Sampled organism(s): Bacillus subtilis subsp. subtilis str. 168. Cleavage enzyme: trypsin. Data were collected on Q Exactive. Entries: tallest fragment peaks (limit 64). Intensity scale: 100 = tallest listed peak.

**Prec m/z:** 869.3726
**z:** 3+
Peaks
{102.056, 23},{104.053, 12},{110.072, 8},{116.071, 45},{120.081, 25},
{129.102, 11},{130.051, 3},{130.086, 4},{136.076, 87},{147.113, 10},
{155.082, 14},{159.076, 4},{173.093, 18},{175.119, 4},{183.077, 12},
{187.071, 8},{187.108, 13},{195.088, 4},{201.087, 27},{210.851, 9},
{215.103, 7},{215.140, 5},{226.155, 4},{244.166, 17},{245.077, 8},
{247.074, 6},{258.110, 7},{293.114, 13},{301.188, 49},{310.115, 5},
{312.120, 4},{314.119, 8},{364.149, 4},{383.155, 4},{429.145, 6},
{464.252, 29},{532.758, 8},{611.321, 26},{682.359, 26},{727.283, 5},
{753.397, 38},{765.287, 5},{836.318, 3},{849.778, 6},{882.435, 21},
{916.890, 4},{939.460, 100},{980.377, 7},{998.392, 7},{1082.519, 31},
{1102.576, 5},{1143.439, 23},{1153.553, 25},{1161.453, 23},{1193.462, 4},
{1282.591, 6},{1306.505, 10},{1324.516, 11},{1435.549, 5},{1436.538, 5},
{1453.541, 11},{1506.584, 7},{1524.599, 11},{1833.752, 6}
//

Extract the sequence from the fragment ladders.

At charge 3+, a precursor m/z of 869.3726 gives a neutral mass of 2605.096 Da.

Take water plus a proton (19.018) as the start and read the y series from the C-terminus:
y1 147.113: +128.095 = K
y2 244.166: +97.053 = P
y3 301.188: +57.022 = G
y4 464.252: +163.064 = Y
y5 611.321: +147.069 = F
y6 682.359: +71.038 = A
y7 753.397: +71.038 = A
y8 882.435: +129.038 = E
y9 939.460: +57.025 = G
y10 1082.519: +143.059 = E(+14.02)
y11 1153.553: +71.034 = A
y12 1282.591: +129.038 = E
From the final y ion to the whole peptide (MH+): 1323.51 = a gap, left open

b series from the N-terminal end, starting value H+ (1.007):
b2 201.087: +200.080 = a gap consistent with A + E, or C + P
b(n) 998.392: +797.305 = a gap, left open
b(n) 1161.453: +163.061 = Y
b(n) 1324.516: +163.063 = Y
b(n) 1524.599: +200.083 = a gap consistent with A + E

Putting the steps together: {200.080}{797.305}YYEAE(me)GEAAFYGPK. This is not a full sequence.

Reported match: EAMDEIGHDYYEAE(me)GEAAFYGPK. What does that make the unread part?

200.080 = EA (calculated 200.080)
797.305 = MDEIGHD (calculated 797.301)
Whole peptide: calculated 2605.095 Da, measured 2605.096.

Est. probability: 90%
Marked peaks:
102.06 → a1
104.05 → imm M
110.07 → imm H
120.08 → imm F
129.10 → y1-H2O
130.09 → y1-NH3
136.08 → imm Y
147.11 → y1
155.08 → internal GP
159.08 → internal GE-CO
173.09 → a2
183.08 → b2-H2O
187.07 → internal GE
187.11 → internal AE(me)-CO
195.09 → internal GH
201.09 → b2
215.10 → internal AE(me)
226.16 → y2-H2O
244.17 → y2
245.08 → internal DE
247.07 → internal MD
258.11 → internal GEA
293.11 → internal YE
301.19 → y3
310.12 → internal GHD
314.12 → b3-H2O
364.15 → internal YEA
429.15 → b4-H2O
464.25 → y4
532.76 → y10-H2O++
611.32 → y5
682.36 → y6
727.28 → b12++
753.40 → y7
882.44 → y8
939.46 → y9
980.38 → b9-H2O
998.39 → b9
1082.52 → y10
1143.44 → b10-H2O
1153.55 → y11
1161.45 → b10
1282.59 → y12
1306.51 → b11-H2O
1324.52 → b11
1435.55 → b12-H2O
1506.58 → b13-H2O
1524.60 → b13